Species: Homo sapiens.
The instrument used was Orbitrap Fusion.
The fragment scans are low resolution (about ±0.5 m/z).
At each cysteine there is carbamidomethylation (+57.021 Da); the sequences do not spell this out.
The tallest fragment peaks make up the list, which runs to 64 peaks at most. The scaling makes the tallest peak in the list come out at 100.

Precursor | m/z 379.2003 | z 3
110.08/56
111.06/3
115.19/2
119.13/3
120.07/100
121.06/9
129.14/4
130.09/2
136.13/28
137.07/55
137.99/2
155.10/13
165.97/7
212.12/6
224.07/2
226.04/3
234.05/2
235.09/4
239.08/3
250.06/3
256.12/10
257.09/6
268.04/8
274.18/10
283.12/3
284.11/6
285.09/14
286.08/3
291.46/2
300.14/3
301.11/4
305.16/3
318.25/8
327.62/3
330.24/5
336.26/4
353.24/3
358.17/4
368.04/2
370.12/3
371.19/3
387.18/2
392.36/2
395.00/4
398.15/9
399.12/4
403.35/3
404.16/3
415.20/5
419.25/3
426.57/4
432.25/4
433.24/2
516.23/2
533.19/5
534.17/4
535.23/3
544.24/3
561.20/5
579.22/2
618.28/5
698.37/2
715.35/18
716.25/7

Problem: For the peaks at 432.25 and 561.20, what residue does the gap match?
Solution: The residue matching the gap of 128.95 is glutamate (E), residue mass 129.04.

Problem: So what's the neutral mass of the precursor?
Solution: A neutral mass of 1134.579 Da follows from (m/z − 1.00728) × 3.

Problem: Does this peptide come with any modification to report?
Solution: Modified: yes (a heavy SILAC label on K3 and a heavy SILAC label on K9).

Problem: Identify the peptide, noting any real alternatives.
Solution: FHK(+8.01)PGENYK(+8.01)
P(correct): 0.99

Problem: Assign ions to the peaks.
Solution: y_1 +K(+8.01) = 155.10, y_2 +Y = 318.25, y_3 +N = 432.25, y_4 +E = 561.20, y_5 +G = 618.28, y_6 +P = 715.35, y_6^2+ = 358.17, b_2 +FH = 285.09, y_1-H2O = 137.07, y_3-NH3 = 415.20, b_3-NH3 = 404.16, immonium H = 110.08, immonium F = 120.07, immonium Y = 136.13, y_6 M+1 = 716.25

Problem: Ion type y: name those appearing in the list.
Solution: y1, y2, y3, y4, y5 and y6.

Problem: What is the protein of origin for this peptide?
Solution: Glutamine--tRNA ligase (QARS1, P47897), residues 231 to 239.